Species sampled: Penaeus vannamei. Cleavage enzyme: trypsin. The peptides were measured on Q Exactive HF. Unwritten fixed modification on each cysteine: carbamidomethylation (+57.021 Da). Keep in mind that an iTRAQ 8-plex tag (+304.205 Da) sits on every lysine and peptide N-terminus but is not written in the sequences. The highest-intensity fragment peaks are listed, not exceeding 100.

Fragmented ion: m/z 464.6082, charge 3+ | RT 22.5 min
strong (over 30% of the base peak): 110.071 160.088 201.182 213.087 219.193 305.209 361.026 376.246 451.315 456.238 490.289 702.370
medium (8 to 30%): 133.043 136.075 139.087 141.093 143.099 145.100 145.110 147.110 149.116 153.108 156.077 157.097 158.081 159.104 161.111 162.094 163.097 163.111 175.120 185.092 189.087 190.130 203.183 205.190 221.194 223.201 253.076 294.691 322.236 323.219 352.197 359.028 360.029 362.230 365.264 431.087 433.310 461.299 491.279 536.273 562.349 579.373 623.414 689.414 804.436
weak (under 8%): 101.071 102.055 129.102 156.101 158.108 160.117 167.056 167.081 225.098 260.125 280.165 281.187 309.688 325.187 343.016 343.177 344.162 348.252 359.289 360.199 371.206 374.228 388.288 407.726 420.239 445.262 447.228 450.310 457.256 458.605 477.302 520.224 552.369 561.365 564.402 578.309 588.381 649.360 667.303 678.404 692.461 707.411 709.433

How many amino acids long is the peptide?
Residues: 7.

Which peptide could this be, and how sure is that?
GVLDDHK (good)

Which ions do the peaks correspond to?
imm(H): 110.071
y2++: 294.691
whole tag: 305.209
y3++: 352.197
b1+: 362.230
a2+: 433.310
y1+: 451.315
y5-H2O++: 457.256
parent-H2O+++: 458.605
b2+: 461.299
y2+: 588.381
b4+: 689.414
b5+: 804.436

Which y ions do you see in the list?
y1, y2 and y3.